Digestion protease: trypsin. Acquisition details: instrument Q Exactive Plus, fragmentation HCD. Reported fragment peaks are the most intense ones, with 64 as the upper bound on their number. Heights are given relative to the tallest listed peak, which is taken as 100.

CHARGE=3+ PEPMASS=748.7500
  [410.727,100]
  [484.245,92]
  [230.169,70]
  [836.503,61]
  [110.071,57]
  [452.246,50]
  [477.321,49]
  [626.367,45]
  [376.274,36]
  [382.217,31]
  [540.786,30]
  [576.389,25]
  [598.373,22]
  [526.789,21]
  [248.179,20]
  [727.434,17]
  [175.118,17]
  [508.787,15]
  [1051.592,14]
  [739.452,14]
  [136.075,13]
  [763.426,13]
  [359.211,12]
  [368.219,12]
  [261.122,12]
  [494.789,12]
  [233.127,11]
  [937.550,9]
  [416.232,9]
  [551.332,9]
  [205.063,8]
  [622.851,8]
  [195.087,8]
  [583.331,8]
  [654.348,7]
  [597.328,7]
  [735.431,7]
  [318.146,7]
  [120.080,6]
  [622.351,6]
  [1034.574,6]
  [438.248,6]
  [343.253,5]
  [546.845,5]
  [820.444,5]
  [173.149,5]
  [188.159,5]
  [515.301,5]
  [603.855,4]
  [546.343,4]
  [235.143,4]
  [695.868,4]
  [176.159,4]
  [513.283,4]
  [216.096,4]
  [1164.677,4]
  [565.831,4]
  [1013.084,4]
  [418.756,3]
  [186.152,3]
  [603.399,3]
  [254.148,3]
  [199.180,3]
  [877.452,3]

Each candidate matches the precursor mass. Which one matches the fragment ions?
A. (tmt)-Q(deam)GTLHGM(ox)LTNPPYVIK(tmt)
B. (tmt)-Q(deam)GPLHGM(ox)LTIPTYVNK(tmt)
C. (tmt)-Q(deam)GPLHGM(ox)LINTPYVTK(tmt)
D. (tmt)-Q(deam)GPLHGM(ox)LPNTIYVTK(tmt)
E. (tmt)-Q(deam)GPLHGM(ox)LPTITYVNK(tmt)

Select C ((tmt)-Q(deam)GPLHGM(ox)LINTPYVTK(tmt)). Compare the matched b and y ions: 3 for A, 12 for B, 21 for C, 15 for D and 12 for E.

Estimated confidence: very strong
Fragment annotation:
110.071 H immonium
136.075 Y immonium
195.087 internal HG
205.063 internal GM(ox)
216.096 internal NT
230.169 intact tag
233.127 internal PY-CO
261.122 internal PY
318.146 internal GM(ox)L
359.211 b1
376.274 y1
382.217 b5^2+
410.727 b6^2+
416.232 b2
418.756 y5^2+
477.321 y2
484.245 b7^2+
513.283 b3
540.786 b8^2+
576.389 y3
597.328 b9^2+
598.373 a4
626.367 b4
654.348 b10^2+
695.868 b11-H2O^2+
735.431 a5
739.452 y4
763.426 b5
820.444 b6
836.503 y5
937.550 y6
1034.574 y7-NH3
1051.592 y7
1164.677 y8